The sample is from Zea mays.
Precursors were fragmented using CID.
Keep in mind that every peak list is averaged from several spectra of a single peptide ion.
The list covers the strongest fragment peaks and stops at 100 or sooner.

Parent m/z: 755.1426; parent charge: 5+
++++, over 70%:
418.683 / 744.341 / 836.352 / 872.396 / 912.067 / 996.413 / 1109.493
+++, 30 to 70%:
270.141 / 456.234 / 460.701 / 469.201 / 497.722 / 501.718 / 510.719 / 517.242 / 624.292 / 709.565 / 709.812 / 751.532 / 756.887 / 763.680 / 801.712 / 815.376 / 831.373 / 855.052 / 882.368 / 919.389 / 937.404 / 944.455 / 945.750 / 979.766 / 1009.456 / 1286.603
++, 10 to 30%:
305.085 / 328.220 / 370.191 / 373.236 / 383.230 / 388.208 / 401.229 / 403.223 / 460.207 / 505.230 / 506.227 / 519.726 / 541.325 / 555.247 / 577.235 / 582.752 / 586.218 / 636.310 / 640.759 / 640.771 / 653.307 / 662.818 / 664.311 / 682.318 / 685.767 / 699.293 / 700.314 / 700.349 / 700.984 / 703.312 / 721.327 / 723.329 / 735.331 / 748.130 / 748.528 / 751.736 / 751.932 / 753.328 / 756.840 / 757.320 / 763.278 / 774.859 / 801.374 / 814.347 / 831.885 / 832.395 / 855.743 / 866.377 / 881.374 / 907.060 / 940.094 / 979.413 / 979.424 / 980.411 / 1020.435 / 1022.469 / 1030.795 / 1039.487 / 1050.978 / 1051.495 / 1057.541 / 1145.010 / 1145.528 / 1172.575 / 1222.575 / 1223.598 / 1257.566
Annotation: 403.22 (y3 +EVR) | 744.34 (y6 +PED) | 815.38 (y7 +A) | 872.40 (y8 +G) | 1009.46 (y9 +H) | 505.23 (y9^2+) | 1223.60 (y11 +LT) | 774.86 (y14^2+ +PNN) | 831.89 (y15^2+ +N) | 1022.47 (y18^2+ +PHF) | 1050.98 (y19^2+ +G) | 700.98 (y19^3+) | 1145.01 (y21^2+ +ST) | 763.68 (y21^3+) | 801.37 (y22^3+ +I) | 912.07 (y25^3+ +N(+0.98)GC(+57.02)) | 945.75 (y26^3+ +T) | 979.42 (y27^3+ +T) | 388.21 (b3 +HLH) | 517.24 (b4 +E) | 664.31 (b5 +F) | 721.33 (b6 +G) | 836.35 (b7 +D) | 418.68 (b7^2+) | 937.40 (b8 +T) | 469.20 (b8^2+) | 519.73 (b9^2+ +T) | 577.24 (b10^2+ +N(+0.98)) | 685.77 (b12^2+ +GC(+57.02)) | 370.19 (b3-H2O) | 703.31 (b6-H2O) | 919.39 (b8-H2O) | 460.21 (b8-H2O^2+) | 1020.44 (b9-H2O) | 510.72 (b9-H2O^2+) | 636.31 (a5) | 751.53 (parent-H2O^5+) | 751.74 (parent-NH3^5+) | 751.93 (parent-NH3^5+ isotope) | 801.71 (y22^3+ isotope) | 832.40 (y15^2+ isotope) | 979.77 (y27^3+ isotope) | 1051.50 (y19^2+ isotope) | 1145.53 (y21^2+ isotope)
Best match: HLHEFGDTTN(+0.98)GC(+57.02)ISTGPHFNPNNLTHGAPEDEVR
Reliability: confident, 99%
Matched intensity: 49%; Backbone bonds with an ion: 20 of 33